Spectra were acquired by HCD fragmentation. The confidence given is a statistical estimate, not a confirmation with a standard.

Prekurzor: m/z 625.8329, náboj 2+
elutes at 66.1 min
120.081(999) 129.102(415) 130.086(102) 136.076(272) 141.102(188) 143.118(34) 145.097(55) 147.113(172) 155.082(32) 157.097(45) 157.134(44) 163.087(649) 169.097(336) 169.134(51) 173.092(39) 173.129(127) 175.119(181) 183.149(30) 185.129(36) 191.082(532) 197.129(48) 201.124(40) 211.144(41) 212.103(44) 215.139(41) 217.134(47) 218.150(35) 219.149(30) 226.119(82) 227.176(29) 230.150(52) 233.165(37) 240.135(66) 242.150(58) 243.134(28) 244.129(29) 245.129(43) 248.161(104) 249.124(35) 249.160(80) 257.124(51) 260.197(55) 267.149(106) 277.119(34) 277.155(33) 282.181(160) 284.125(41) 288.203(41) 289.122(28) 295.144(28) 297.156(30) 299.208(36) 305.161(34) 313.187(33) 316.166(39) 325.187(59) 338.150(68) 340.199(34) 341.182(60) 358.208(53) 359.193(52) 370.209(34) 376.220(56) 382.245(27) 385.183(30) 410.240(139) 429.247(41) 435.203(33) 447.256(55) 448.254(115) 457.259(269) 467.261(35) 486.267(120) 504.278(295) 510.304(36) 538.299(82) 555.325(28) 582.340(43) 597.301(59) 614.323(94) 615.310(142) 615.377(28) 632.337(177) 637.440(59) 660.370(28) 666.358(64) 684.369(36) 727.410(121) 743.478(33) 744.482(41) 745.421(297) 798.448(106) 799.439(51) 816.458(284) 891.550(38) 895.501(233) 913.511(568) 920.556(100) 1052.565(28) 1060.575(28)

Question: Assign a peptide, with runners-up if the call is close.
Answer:
1) [Carbamyl]-FFPALQGAQTK (prob. 0.99)

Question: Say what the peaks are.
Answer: 120.081: F immonium, 129.102: y_1-H2O, 130.086: y_1-NH3, 141.102: internal-PA-CO, 147.113: y_1, 157.134: internal-AL-CO, 163.087: a_1, 169.097: internal-PA, 185.129: internal-AL, 191.082: b_1, 217.134: internal-FP-CO, 230.150: y_2-H2O, 242.150: internal-LQ, 244.129: y_5-NH3++, 245.129: internal-FP, 248.161: y_2, 257.124: internal-QGA, 282.181: internal-PAL, 313.187: internal-ALQ, 316.166: internal-FPA, 338.150: b_2, 358.208: y_3-H2O, 359.193: y_3-NH3, 370.209: internal-ALQG, 376.220: y_3, 385.183: internal-QGAQ, 410.240: internal-PALQ, 429.247: y_4-H2O, 435.203: b_3, 447.256: y_4, 448.254: y_9-H2O++, 457.259: y_9++, 467.261: internal-PALQG, 486.267: y_5-H2O, 504.278: y_5, 538.299: internal-PALQGA, 614.323: y_6-H2O, 615.310: y_6-NH3, 632.337: y_6, 727.410: y_7-H2O, 745.421: y_7, 798.448: y_8-H2O, 799.439: y_8-NH3, 816.458: y_8, 895.501: y_9-H2O, 913.511: y_9, 1060.575: y_10

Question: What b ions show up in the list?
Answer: b1, b2 and b3.